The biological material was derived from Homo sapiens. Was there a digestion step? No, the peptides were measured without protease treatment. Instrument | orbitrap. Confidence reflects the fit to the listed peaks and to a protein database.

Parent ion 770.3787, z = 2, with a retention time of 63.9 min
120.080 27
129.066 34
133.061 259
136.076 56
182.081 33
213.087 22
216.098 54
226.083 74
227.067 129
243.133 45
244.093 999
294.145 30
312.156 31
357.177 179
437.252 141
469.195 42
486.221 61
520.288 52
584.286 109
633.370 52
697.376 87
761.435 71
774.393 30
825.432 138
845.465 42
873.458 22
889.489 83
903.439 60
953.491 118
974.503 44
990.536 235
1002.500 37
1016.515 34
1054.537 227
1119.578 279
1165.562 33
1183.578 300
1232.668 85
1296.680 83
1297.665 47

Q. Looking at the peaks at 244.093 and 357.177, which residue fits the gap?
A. The interval measures 113.084 and matches leucine or isoleucine (L/I), residue mass 113.084.

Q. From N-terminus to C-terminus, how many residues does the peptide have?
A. 12 amino acid residues.

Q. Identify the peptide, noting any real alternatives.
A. DQIETQQLM[+15.9949]RVY
Posterior probability: 99%

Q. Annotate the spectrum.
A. imm Y = 136.076, y1 = 182.081, a2 = 216.098, b2-H2O = 226.083, b2-NH3 = 227.067, internal-IE = 243.133, b2 = 244.093, b3 = 357.177, y3 = 437.252, b4-NH3 = 469.195, b4 = 486.221, y4-CH4SO = 520.288, y4 = 584.286, y5-CH4SO = 633.370, y5 = 697.376, y6-CH4SO = 761.435, y6 = 825.432, y7-CH4SO = 889.489, y7 = 953.491, y8-CH4SO = 990.536, y8 = 1054.537, y9-CH4SO = 1119.578, y9-H2O = 1165.562, y9 = 1183.578, y10-CH4SO = 1232.668

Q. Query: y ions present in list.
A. y1, y3, y4, y5, y6, y7, y8 and y9.

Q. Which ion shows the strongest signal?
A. The ion at m/z 244.093 is b2, corresponding to the first 2 residues (DQ), charge 1+.

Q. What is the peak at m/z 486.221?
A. Peak at m/z 486.221, assigned b4: the first 4 residues (DQIE), charge 1+.

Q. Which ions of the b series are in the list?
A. b2, b3 and b4.